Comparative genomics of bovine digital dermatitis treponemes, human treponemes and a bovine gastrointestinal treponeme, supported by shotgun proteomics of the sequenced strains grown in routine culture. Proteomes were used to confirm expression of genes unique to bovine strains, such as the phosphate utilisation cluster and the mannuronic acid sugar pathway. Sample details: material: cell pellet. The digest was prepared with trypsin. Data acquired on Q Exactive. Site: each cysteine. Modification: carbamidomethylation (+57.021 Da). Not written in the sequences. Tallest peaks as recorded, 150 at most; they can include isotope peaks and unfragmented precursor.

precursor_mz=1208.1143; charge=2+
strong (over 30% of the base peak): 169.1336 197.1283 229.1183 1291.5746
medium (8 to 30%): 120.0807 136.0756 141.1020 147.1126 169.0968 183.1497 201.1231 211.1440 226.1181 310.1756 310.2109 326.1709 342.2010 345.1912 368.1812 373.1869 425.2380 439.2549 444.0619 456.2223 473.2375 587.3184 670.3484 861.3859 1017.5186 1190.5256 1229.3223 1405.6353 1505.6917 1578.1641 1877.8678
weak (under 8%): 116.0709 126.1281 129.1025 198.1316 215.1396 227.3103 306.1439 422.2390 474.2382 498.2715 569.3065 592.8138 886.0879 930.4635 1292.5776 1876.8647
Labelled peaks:
- y1 +K, 147.1126
- y2 +Y, 310.1756
- y3 +Y, 473.2375
- y6 +CDL, 861.3859
- y9 +TEV, 1190.5256
- y10 +T, 1291.5746
- y12 +TL, 1505.6917
- y16, 1877.8678
- b2 +VE, 229.1183
- b3 +L, 342.2010
- b4 +P, 439.2549
- y1-H2O, 129.1025
- y4-NH3, 569.3065
- y16-H2O^2, 930.4635
- a2, 201.1231
- PA-CO internal, 141.1020
- PA internal, 169.0968
- PV-CO internal, 169.1336
- LP-CO internal, 183.1497
- PV internal, 197.1283
- LP internal, 211.1440
- TL internal, 215.1396
- PAG internal, 226.1181
- GFT internal, 306.1439
- LPV internal, 310.2109
- PAGF internal, 373.1869
- PVPAG internal, 422.2390
- PAGFTL internal, 587.3184
- Imm-F, 120.0807
- Imm-Y, 136.0756
- PV internal isotope, 198.1316
- y3 isotope, 474.2382
- y10 isotope, 1292.5776
Proposed peptides:
* VELPVPAGFTLTTEVCDLYYK - confident, 99%
Modified residues: only the fixed ones; Chemical formula: C112H171N23O34S; Monoisotopic mass: 2414.2080 Da; Error: +2.5 ppm; Backbone bonds with an ion: 11 of 20; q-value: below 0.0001; Source protein: Pyruvate, phosphate dikinase (ppdK, A0A0B7GVS2); Position in protein: 38-58